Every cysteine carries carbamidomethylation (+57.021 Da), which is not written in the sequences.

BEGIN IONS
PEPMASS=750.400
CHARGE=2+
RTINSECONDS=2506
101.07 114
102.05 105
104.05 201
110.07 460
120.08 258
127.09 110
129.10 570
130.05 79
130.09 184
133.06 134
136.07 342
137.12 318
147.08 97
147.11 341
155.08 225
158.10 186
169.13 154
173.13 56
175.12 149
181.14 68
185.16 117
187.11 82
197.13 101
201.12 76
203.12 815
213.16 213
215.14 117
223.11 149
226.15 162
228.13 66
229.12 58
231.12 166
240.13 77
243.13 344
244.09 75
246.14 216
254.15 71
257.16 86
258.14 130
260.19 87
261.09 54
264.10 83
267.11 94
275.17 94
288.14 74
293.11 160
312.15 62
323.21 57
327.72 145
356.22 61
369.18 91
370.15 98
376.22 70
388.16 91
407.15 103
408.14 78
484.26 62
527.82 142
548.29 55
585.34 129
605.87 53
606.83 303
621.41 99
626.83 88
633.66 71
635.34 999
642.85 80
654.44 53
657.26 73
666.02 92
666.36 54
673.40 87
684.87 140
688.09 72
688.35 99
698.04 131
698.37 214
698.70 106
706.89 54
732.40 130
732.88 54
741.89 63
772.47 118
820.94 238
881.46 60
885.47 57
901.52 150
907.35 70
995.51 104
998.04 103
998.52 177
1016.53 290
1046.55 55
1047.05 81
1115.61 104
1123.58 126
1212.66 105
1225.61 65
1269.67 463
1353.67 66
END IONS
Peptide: MVGPVDEVRELQK (90%)
Elemental formula: C64H110N18O21S
Backbone bonds with an ion: 10 of 12
From protein: Cathepsin D (CTSD, P07339)
Taxon: Homo sapiens
Neutral mass: 1498.785 Da
Order not shown by the fragments: R9-L11
Peaks accounted for:
101.07	Q immonium
102.05	E immonium
104.05	M immonium
129.10	y1-18
130.09	y1-17
147.11	y1
203.12	a2
231.12	b2
254.15	internal VGP
257.16	y2-18
258.14	y2-17
275.17	y2
288.14	b3
312.15	internal PVD
369.18	internal GPVD
484.26	b5
606.83	y10^2
626.83	y11-17^2
635.34	y11^2
673.40	y5
684.87	y12^2
741.89	precursor-17^2
772.47	y6
901.52	y7
998.52	y8-18
1016.53	y8
1115.61	y9
1212.66	y10
1225.61	b11
1269.67	y11
1353.67	b12

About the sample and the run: Taxonomy: Homo sapiens. The sample: material: cell lysate; method: SILAC, Q Exactive; silac pair: MCF-10A vs MCF-7. Fragmentation mode: HCD.